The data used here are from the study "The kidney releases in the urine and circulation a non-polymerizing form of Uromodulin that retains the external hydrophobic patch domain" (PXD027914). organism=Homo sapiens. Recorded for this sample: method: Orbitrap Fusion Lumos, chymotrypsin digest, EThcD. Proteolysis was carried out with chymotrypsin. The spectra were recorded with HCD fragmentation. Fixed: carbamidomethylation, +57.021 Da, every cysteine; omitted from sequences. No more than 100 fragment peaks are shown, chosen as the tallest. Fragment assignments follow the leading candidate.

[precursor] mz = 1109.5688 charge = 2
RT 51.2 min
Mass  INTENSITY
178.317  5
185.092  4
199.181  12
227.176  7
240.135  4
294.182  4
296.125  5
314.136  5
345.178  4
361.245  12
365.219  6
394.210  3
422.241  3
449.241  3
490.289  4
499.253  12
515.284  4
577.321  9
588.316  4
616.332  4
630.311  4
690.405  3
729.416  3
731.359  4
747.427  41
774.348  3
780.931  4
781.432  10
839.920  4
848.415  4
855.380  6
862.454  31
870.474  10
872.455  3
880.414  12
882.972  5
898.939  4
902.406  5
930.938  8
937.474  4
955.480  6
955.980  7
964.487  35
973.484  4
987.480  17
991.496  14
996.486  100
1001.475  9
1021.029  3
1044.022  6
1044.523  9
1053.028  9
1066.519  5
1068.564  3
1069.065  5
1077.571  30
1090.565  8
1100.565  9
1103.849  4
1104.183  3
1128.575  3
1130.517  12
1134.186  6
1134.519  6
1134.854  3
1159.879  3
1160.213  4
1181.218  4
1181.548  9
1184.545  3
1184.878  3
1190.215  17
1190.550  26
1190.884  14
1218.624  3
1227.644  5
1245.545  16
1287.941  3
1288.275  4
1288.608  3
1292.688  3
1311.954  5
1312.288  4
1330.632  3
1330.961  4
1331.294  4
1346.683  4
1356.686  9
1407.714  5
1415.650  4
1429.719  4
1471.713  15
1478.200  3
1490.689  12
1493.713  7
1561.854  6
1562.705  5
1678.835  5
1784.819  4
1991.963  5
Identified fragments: y3+ (361.245), y4+ (490.289), y5+ (577.321), y6+ (690.405), y7+ (747.427), y8+ (862.454), y9+ (991.496), y10+ (1090.565), y11+ (1218.624), y12+ (1346.683), y13+ (1493.713), y15+ (1678.835), y15++ (839.920), y18+ (1991.963), y18++ (996.486), y19++ (1053.028), b2+ (227.176), b8+ (872.455), b10+ (1128.575), b11+ (1227.644), b12+ (1356.686), b13+ (1471.713), b19++ (1044.022), y7-H2O+ (729.416), y9-H2O+ (973.484), y13-CH4SO+ (1429.719), y18-CH4SO++ (964.487), y18-H2O++ (987.480), y19-CH4SO++ (1021.029), y19-NH3++ (1044.523), b12-CH4SO+ (1292.688), b13-CH4SO+ (1407.714), a2+ (199.181), precursor-CH4SO++ (1077.571), precursor-H2O++ (1100.565), internal-PS (185.092), internal-PSE-H2O (296.125), internal-PSE (314.136), internal-SEK (345.178), internal-PSEGK (499.253)
Potential peptides:
- ILPSEGKM(ox)QQVEN(deam)GLSEKTL (99%)
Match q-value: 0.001; Protein match: Plasma serine protease inhibitor (SERPINA5, P05154); Protein positions: 268-287; Species: Homo sapiens; Order not shown by the fragments: P3-E5, G6-K7, K18-T19